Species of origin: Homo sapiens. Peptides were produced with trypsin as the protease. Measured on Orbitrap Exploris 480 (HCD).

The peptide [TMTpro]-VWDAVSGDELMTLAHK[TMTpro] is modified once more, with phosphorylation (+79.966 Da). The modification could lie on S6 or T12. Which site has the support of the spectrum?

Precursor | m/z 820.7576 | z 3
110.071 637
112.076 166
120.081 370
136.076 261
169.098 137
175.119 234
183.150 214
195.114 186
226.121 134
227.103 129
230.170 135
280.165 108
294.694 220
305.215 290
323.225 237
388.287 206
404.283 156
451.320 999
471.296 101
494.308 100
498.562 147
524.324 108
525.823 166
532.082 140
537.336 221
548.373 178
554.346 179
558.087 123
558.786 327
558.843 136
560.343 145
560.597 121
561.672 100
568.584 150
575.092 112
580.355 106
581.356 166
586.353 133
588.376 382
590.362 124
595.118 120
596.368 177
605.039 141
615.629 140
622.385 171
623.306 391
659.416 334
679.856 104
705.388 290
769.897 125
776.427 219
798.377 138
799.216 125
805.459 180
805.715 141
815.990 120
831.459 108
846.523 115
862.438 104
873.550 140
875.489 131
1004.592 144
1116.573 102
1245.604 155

The modification sits at S6, so the peptide is [TMTpro]-VWDAVS[Phospho]GDELMTLAHK[TMTpro]. A fit to y5 at 873.550 and y6 at 1004.592 is obtained with S6 and not with T12.

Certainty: 0.99
Annotation: {"110.071": "immonium H", "294.694": "y2(2+)", "305.215": "cleaved tag", "404.283": "b1", "451.320": "y1", "588.376": "y2", "590.362": "b2", "659.416": "y3", "705.388": "b3", "776.427": "b4", "873.550": "y5", "875.489": "b5", "1004.592": "y6", "1116.573": "b8-H3PO4", "1245.604": "b9-H3PO4"}